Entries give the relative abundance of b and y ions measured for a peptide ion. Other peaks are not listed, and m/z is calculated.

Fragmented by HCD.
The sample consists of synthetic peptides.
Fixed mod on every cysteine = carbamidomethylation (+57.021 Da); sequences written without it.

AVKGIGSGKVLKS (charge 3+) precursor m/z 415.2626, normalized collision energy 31
MZ: 537.338 ab: 9999 label: y11^2
MZ: 171.113 ab: 7699 label: b2
MZ: 775.467 ab: 7402 label: y8
MZ: 234.145 ab: 7001 label: y2
MZ: 106.050 ab: 6298 label: y1
MZ: 473.290 ab: 4099 label: y10^2
MZ: 356.229 ab: 3501 label: b4
MZ: 446.297 ab: 2900 label: y4
MZ: 347.229 ab: 2600 label: y3
MZ: 299.208 ab: 2199 label: b3
MZ: 945.573 ab: 2199 label: y10
MZ: 388.237 ab: 1700 label: y8^2
MZ: 798.483 ab: 1700 label: b9
MZ: 718.446 ab: 1400 label: y7
MZ: 359.727 ab: 1100 label: y7^2
MZ: 505.821 ab: 1100 label: b11^2
MZ: 631.414 ab: 1100 label: y6
MZ: 586.872 ab: 1000 label: y12^2

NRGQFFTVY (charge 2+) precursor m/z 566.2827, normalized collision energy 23
MZ: 182.081 ab: 9999 label: y1
MZ: 851.416 ab: 9047 label: b7
MZ: 426.212 ab: 7616 label: b7^2
MZ: 950.484 ab: 6982 label: b8
MZ: 281.150 ab: 6347 label: y2
MZ: 475.746 ab: 3650 label: b8^2
MZ: 750.368 ab: 3332 label: b6
MZ: 603.300 ab: 1745 label: b5
MZ: 382.197 ab: 1269 label: y3
MZ: 456.231 ab: 1269 label: b4
MZ: 375.688 ab: 952 label: b6^2
MZ: 529.266 ab: 635 label: y4
MZ: 271.151 ab: 317 label: b2

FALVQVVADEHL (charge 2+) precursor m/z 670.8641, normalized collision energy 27
MZ: 332.197 ab: 9999 label: b3
MZ: 910.463 ab: 8500 label: y8
MZ: 683.336 ab: 6699 label: y6
MZ: 219.113 ab: 6498 label: b2
MZ: 782.404 ab: 6201 label: y7
MZ: 1009.531 ab: 5097 label: y9
MZ: 584.267 ab: 3899 label: y5
MZ: 431.265 ab: 2199 label: b4
MZ: 1122.615 ab: 1999 label: y10
MZ: 559.324 ab: 1600 label: b5
MZ: 269.161 ab: 1400 label: y2
MZ: 398.203 ab: 1400 label: y3
MZ: 132.102 ab: 1200 label: y1
MZ: 513.230 ab: 1200 label: y4
MZ: 658.392 ab: 1200 label: b6
MZ: 1193.652 ab: 700 label: y11
MZ: 561.811 ab: 600 label: y10^2
MZ: 505.269 ab: 500 label: y9^2
MZ: 455.735 ab: 400 label: y8^2
MZ: 757.461 ab: 400 label: b7